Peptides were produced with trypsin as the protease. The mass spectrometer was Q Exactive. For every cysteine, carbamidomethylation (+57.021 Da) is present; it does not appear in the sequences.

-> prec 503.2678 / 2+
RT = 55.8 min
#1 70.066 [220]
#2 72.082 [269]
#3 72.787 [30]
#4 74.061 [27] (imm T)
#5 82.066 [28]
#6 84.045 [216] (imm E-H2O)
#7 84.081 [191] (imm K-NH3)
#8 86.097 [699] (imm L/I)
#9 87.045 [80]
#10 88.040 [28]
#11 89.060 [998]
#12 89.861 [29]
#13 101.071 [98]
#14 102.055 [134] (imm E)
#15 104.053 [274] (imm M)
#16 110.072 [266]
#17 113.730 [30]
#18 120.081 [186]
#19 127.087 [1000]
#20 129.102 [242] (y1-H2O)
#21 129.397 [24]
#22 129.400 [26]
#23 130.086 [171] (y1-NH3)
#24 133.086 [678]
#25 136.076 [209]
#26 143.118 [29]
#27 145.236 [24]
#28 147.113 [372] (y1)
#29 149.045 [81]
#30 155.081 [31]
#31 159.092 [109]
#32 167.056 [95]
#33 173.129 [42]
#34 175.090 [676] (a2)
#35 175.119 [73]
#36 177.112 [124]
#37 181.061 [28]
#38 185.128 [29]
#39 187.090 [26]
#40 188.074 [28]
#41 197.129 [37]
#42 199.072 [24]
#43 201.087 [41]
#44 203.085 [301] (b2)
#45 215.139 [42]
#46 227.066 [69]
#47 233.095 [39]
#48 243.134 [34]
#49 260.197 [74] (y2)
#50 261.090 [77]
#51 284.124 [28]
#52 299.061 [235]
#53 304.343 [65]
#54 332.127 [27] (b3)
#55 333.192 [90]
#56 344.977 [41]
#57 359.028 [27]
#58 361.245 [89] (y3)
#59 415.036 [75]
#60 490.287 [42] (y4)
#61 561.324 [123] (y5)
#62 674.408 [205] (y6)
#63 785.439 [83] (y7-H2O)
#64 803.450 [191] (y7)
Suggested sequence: AMELAETLK (0.99)
Mods: none
Elemental formula: C43H76N10O15S
Calculated monoisotopic mass: 1004.5212 Da
Precursor mass error: -0.2 ppm
Cleavages seen: 7 of 8
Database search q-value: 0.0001
Precursor neutral mass: 1004.521 Da